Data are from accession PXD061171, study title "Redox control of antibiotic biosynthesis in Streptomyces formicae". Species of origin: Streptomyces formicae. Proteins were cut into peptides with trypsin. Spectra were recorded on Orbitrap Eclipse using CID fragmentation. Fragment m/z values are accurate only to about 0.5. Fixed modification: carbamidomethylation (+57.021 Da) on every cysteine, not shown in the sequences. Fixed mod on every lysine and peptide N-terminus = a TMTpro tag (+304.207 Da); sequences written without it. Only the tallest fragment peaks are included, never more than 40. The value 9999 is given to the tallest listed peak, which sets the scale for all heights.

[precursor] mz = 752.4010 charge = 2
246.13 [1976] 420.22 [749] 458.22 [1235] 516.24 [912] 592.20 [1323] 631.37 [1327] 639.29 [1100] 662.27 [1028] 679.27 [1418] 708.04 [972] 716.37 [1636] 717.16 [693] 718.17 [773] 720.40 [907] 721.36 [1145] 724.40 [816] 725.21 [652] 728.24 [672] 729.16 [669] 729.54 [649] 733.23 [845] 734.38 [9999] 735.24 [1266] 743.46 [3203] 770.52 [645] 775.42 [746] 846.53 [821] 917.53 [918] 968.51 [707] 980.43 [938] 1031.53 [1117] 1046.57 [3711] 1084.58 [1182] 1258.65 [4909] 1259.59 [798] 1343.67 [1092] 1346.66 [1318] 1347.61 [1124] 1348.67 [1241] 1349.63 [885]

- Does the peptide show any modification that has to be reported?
  The answer is no.

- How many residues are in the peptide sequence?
  11 residues long.

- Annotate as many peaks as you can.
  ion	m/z
b9	1258.65
b7	1046.57
p-H2O^2	743.46
y2	246.13
y4	458.22
y10	1084.58
b3	662.27
b6	917.53
b5	846.53
b9 M+1	1259.59
b1	420.22
b4	775.42
y7	729.54

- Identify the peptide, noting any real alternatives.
  DELLAAEPDAR 0.99

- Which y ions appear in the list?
  y2, y4, y7 and y10.

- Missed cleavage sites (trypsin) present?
  Missed sites: 0.

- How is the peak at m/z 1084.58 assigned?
  The ion observed at m/z 1084.58 is y10. It represents the last 10 residues (ELLAAEPDAR), charge 1+.

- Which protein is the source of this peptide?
  Putative phosphotransferase (KY5_5845c, A0A291QHE1), residues 181 to 191.